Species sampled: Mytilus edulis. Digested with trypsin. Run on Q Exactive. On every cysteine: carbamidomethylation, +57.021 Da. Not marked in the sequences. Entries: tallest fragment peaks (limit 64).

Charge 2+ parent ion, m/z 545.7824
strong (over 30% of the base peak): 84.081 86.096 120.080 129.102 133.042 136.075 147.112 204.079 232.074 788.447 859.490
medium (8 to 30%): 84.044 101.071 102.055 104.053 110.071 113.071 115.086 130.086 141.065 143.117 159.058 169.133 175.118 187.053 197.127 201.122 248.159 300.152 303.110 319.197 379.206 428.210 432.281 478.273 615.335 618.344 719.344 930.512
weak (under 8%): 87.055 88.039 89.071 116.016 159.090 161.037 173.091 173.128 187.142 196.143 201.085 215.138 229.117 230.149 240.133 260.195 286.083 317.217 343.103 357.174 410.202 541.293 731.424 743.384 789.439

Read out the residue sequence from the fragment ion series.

The precursor ion at m/z 545.7824 carries charge 2+, so its neutral mass is 1089.550 Da.

y ions in order from the C-terminus, measured from water plus a proton (19.018):
y1 147.112: +128.094 = K
y2 248.159: +101.047 = T
y3 319.197: +71.038 = A
y4 432.281: +113.084 = L/I
y? 618.344: +186.063 = a gap, perhaps W, or A + D, or E + G
y? 731.424: +113.080 = L/I
y? 788.447: +57.023 = G
y? 859.490: +71.043 = A
y? 930.512: +71.022 = A
Interval from the last y ion to the full peptide (MH+): 160.05 = C(+57.02)

Start at 1.007 (a proton) and follow the b series from the N-terminus:
b2 232.074: +231.067 = a gap, perhaps A + C(+57.02)
b3 303.110: +71.036 = A

Partial sequence: CAAGL{186.063}LATK. Leu and Ile weigh the same, so both are written L.

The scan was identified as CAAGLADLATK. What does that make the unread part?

Gap 186.063 -> AD (186.064)
Whole peptide: calculated 1089.549 Da, measured 1089.550.

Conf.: 0.99
Annotated peaks:
y1 +K	147.11
y2 +T	248.16
y3 +A	319.20
y4 +L	432.28
y6 +AD	618.34
y7 +L	731.42
y8 +G	788.45
y9 +A	859.49
y10 +A	930.51
b2 +CA	232.07
b3 +A	303.11
y1-H2O	129.10
y1-NH3	130.09
y2-H2O	230.15
a1	133.04
a2	204.08
internal AT	173.09
internal DL-CO	201.12
internal DL	229.12
internal LAD	300.15
internal GLAD	357.17
imm. K-NH3	84.08
imm. L/I	86.10
imm. D	88.04